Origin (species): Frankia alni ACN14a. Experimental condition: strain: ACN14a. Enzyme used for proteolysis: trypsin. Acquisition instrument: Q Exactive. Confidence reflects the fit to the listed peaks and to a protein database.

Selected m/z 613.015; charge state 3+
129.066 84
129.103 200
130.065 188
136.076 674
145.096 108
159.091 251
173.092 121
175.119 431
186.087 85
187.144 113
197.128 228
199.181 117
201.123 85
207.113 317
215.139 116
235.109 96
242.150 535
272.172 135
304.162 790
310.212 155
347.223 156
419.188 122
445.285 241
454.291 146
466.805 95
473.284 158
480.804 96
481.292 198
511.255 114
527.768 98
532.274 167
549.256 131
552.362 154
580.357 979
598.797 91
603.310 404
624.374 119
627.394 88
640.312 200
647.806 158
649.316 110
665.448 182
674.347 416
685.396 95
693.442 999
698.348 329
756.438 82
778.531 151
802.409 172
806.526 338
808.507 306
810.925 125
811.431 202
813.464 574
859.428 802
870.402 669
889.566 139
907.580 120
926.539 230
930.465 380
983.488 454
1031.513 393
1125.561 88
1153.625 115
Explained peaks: 175.12 is y1 +R, 304.16 is y2 +E, 419.19 is y3 +D, 532.27 is y4 +L, 603.31 is y5 +A, 674.35 is y6 +A, 802.41 is y7 +Q, 859.43 is y8 +G, 930.47 is y9 +A, 1031.51 is y10 +T, 481.29 is b5, 580.36 is b6 +V, 693.44 is b7 +L, 347.22 is b7++, 806.53 is b8 +L, 907.58 is b9 +T, 454.29 is b9++, 889.57 is b9-H2O, 445.29 is b9-H2O++, 480.80 is b10-H2O++, 552.36 is a6, 665.45 is a7, 778.53 is a8, 129.07 is internal-AG, 145.10 is internal-TA-CO, 173.09 is internal-TA, 186.09 is internal-GQ, 187.14 is internal-LT-CO, 197.13 is internal-VP, 215.14 is internal-LT
First choice: RVPAGVLLTAGQAALDER - almost certain
PTMs: none
Monoisotopic mass: 1836.0217 Da
Intensity explained: 54%
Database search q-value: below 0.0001
From protein: Shikimate 5-dehydrogenase (aroE, Q0RF68)
Measured neutral mass: 1836.023 Da